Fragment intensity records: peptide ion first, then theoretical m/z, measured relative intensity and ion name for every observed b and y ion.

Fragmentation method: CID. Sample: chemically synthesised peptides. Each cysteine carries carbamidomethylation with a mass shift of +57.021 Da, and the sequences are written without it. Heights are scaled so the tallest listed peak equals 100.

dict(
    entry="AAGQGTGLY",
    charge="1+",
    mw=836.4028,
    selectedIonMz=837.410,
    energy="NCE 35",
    Mz=[328.162,385.183,453.234,486.231,510.256,543.252,638.314,656.336,695.336,766.373],
    relInt=[2,2,6,4,9,2,100,31,21,1],
    ion=["b4","b5","y4","b6","y5","b7","y6","b8","y7","y8"]
)

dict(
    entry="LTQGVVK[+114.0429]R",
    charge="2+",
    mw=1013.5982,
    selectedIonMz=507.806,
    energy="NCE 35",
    Mz=[175.119,215.139,343.198,400.219,400.741,417.257,451.264,499.287,516.325,598.356,615.394,672.415,800.474,840.494,901.521],
    relInt=[4,6,3,4,43,20,25,100,48,5,9,38,14,5,1],
    ion=["y1","b2","b3","b4","y6²⁺","y2","y7²⁺","b5","y3","b6","y4","y5","y6","b7","y7"]
)

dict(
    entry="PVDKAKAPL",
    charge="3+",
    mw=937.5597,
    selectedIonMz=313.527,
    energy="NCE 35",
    Mz=[132.102,197.128,229.155,250.166,256.147,300.192,355.713,371.727,404.240,421.261,428.287,440.250,499.324],
    relInt=[24,20,16,16,8,8,24,20,100,40,8,12,12],
    ion=["y1","b2","y2","y5²⁺","b5²⁺","y3","b7²⁺","y7²⁺","b8²⁺","y8²⁺","y4","b4","y5"]
)

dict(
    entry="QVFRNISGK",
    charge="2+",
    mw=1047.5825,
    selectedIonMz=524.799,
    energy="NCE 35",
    Mz=[204.134,291.166,423.235,451.746,518.293,758.431,821.463,845.463,902.484,920.531],
    relInt=[50,75,25,50,25,50,100,50,50,25],
    ion=["y2","y3","b7²⁺","b8²⁺","y5","b6","y7","b7","b8","y8"]
)

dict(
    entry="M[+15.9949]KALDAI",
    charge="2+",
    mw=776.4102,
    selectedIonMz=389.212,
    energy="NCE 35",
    Mz=[132.102,203.139,276.138,315.695,318.166,323.665,347.175,431.250,460.259,502.287,575.286,630.382,646.323],
    relInt=[23,13,5,1,7,24,2,1,13,3,20,2,100],
    ion=["y1","y2","b2","y6²⁺","y3","b6²⁺","b3","y4","b4","y5","b5","y6","b6"]
)

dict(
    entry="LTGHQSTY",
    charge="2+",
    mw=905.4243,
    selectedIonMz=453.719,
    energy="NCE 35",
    Mz=[182.081,215.139,269.143,272.160,283.129,312.659,346.654,363.182,370.161,397.177,409.219,498.219,537.278,624.310,635.278,692.300,725.358,793.348],
    relInt=[89,19,4,2,32,2,5,43,6,7,17,10,15,27,2,58,100,17],
    ion=["y1","b2","b5²⁺","b3","y2","b6²⁺","y6²⁺","b7²⁺","y3","y7²⁺","b4","y4","b5","b6","y5","y6","b7","y7"]
)

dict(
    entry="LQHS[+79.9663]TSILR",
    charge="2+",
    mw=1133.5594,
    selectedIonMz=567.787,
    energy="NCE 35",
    Mz=[175.119,242.150,288.203,324.131,367.647,379.209,401.287,447.216,480.731,488.319,511.245,546.207,734.287,756.365,847.371,893.424,960.455],
    relInt=[7,23,8,5,4,24,14,100,2,6,4,5,1,27,2,47,7],
    ion=["y1","b2","y2","b5²⁺","b6²⁺","b3","y3","y7²⁺","b8²⁺","y4","y8²⁺","b4","b6","y6","b7","y7","b8"]
)

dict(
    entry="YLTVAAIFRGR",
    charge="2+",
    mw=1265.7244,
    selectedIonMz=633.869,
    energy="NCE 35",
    Mz=[232.140,277.155,324.701,360.219,378.202,388.242,395.738,445.272,477.271,495.796,518.303,535.310,546.814,548.308,552.338,619.345,648.394,719.431,732.429,790.468,879.497,889.537,990.584,1035.599,1092.620,1103.668],
    relInt=[23,53,5,86,49,4,17,38,9,100,19,3,9,25,41,14,20,64,3,77,3,22,32,26,33,2],
    ion=["y2","b2","y5²⁺","y6²⁺","b3","y3","y7²⁺","y8²⁺","b4","y9²⁺","b9²⁺","y4","b10²⁺","b5","y10²⁺","b6","y5","y6","b7","y7","b8","y8","y9","b9","b10","y10"]
)

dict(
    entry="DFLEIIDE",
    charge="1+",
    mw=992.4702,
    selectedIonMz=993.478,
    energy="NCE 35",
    Mz=[376.171,489.255,505.229,618.298,731.382,846.424,878.451],
    relInt=[5,7,26,90,100,39,7],
    ion=["y3","y4","b4","y5","y6","b7","y7"]
)